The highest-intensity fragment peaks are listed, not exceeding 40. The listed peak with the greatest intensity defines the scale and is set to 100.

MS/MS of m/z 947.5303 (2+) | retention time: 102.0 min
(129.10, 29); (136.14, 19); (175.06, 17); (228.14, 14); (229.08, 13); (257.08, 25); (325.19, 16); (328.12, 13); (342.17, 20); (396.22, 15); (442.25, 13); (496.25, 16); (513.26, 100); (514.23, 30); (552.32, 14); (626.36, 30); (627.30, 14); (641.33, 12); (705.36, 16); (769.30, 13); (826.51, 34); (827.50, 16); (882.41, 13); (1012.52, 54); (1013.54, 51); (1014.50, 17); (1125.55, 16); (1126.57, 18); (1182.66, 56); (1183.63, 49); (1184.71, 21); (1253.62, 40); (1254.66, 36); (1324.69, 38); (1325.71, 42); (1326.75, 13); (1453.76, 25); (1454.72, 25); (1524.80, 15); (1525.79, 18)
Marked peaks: 175.06 [y1], 513.26 [y4], 626.36 [y5], 826.51 [y7], 1012.52 [y8], 1125.55 [y9], 1182.66 [y10], 1253.62 [y11], 1324.69 [y12], 1453.76 [y13], 1524.80 [y14], 228.14 [b3], 641.33 [b8], 769.30 [b10], 882.41 [b11], 496.25 [y4-NH3], 552.32 [b7-H2O], 342.17 [a5], 514.23 [y4 isotope], 627.30 [y5 isotope], 827.50 [y7 isotope], 1183.63 [y10 isotope], 1254.66 [y11 isotope], 1454.72 [y13 isotope]
Possible identities:
- LGGAAAEAAGIWSIIPLQR: firm, 99%
Formula: C86H140N24O24
Mass error: -0.6 ppm
Intensity explained: 67%
Bond coverage: 12 of 18
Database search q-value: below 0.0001
Measured neutral mass: 1893.046 Da

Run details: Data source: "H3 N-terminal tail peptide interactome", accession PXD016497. The specimen is from Xenopus laevis. Sample details: material: egg extract; extract: biotinylated H3.3 N-terminal tail peptide pull-down, streptavidin beads. Proteins were proteolysed with trypsin. Mass spectrometer: Orbitrap Fusion. Fragmentation method: HCD. Low-resolution MS/MS; allow 0.5 m/z on fragment masses.